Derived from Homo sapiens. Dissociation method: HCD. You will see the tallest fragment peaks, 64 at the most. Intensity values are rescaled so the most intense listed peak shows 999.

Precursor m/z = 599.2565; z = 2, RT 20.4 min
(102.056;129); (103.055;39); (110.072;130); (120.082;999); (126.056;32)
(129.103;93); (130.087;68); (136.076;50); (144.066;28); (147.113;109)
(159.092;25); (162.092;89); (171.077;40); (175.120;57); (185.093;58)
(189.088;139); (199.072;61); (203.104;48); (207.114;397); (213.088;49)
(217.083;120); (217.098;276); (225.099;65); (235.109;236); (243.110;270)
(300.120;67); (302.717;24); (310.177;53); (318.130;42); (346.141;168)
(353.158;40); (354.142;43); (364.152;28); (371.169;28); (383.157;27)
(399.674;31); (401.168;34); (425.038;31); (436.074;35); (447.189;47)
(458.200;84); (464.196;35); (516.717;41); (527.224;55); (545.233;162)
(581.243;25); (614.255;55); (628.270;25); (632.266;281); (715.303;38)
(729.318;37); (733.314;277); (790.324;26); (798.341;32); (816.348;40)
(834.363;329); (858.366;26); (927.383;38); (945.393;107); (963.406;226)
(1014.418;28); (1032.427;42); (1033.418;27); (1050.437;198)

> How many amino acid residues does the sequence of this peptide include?
11 residues in total.

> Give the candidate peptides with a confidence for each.
FSQ(deam)TTSSSQHS
Estimated confidence: 99%

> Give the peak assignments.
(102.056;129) unknown; (103.055;39) unknown; (110.072;130) imm(H); (120.082;999) imm(F); (126.056;32) unknown
(129.103;93) unknown; (130.087;68) unknown; (136.076;50) unknown; (144.066;28) unknown; (147.113;109) unknown
(159.092;25) unknown; (162.092;89) unknown; (171.077;40) internal-TS-18; (175.120;57) unknown; (185.093;58) internal-TT-18
(189.088;139) internal-TS; (199.072;61) internal-SQ(deam)-18; (203.104;48) internal-TT; (207.114;397) a2; (213.088;49) unknown
(217.083;120) internal-SQ(deam); (217.098;276) b2-18; (225.099;65) y2-18; (235.109;236) b2; (243.110;270) y2
(300.120;67) internal-SQ(deam)T-18; (302.717;24) unknown; (310.177;53) unknown; (318.130;42) internal-SQ(deam)T; (346.141;168) b3-18
(353.158;40) y3-18; (354.142;43) y3-17; (364.152;28) b3; (371.169;28) y3; (383.157;27) unknown
(399.674;31) unknown; (401.168;34) unknown; (425.038;31) unknown; (436.074;35) unknown; (447.189;47) b4-18
(458.200;84) y4; (464.196;35) unknown; (516.717;41) y10-18^2+; (527.224;55) y5-18; (545.233;162) y5
(581.243;25) unknown; (614.255;55) y6-18; (628.270;25) unknown; (632.266;281) y6; (715.303;38) y7-18
(729.318;37) unknown; (733.314;277) y7; (790.324;26) unknown; (798.341;32) unknown; (816.348;40) y8-18
(834.363;329) y8; (858.366;26) unknown; (927.383;38) unknown; (945.393;107) y9-18; (963.406;226) y9
(1014.418;28) unknown; (1032.427;42) y10-18; (1033.418;27) y10-17; (1050.437;198) y10